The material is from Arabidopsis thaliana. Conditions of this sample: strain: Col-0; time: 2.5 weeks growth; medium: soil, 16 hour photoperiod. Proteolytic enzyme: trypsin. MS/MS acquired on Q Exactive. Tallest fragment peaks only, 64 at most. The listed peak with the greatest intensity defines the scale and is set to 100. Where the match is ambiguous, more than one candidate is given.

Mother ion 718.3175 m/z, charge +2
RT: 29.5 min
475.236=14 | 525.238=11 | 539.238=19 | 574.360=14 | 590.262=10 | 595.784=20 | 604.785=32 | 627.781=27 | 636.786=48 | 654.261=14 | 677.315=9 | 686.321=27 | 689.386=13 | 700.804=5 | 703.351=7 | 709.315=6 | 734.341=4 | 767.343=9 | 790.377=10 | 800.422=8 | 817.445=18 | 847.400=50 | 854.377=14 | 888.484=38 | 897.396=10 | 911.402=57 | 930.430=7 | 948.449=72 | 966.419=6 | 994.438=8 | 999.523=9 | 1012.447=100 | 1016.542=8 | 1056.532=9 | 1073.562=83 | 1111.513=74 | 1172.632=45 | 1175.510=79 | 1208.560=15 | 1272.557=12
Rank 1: YPYTGSLDC(+71.04)AM(+15.99)K - medium
Precursor neutral mass: 1434.620 Da
Fragment ions:
  475.236 y4-CH4SO
  525.238 b4
  539.238 y4
  590.262 y5-CH4SO
  604.785 y11-CH4SO++
  627.781 y11-H2O++
  636.786 y11++
  654.261 y5
  686.321 prec-CH4SO++
  703.351 y6-CH4SO
  709.315 prec-H2O++
  767.343 y6
  790.377 y7-CH4SO
  847.400 y8-CH4SO
  854.377 y7
  897.396 b8
  911.402 y8
  948.449 y9-CH4SO
  994.438 y9-H2O
  1012.447 y9
  1111.513 y10-CH4SO
  1175.510 y10
  1208.560 y11-CH4SO
  1272.557 y11